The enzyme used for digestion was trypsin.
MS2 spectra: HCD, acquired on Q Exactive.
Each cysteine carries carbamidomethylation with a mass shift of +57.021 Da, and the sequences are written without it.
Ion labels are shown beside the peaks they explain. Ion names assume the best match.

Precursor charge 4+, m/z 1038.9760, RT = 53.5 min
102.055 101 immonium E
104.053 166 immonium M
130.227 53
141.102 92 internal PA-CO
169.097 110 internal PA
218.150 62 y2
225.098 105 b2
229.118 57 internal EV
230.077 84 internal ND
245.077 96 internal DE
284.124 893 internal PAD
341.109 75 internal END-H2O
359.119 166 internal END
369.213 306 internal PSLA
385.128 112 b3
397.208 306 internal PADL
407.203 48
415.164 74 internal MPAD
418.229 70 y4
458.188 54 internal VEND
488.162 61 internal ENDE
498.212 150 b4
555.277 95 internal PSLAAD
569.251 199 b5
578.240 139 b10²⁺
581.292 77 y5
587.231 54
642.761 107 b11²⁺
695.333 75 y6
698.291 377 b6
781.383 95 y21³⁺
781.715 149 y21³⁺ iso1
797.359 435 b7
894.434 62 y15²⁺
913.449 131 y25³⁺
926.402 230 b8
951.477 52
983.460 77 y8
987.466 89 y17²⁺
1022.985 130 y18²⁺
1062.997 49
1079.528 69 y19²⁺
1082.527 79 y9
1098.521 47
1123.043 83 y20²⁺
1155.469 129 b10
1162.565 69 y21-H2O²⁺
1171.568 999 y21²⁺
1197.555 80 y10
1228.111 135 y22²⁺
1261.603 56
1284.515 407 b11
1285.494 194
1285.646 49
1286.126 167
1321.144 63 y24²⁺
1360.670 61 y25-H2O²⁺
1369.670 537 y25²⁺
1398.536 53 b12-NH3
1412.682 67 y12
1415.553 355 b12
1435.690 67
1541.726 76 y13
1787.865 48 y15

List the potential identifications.
1) SHCIAEVENDEMPADLPSLAADFVESKDVCKNYAEAK, very strong

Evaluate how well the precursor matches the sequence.
Theory gives m/z 1038.9763; the error is then -0.3 ppm.

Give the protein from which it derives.
Albumin (ALB, P02768), residues 311 to 347.

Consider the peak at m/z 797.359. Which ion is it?
The ion at m/z 797.359 is b7, corresponding to the first 7 residues (SHCIAEV), charge 1+.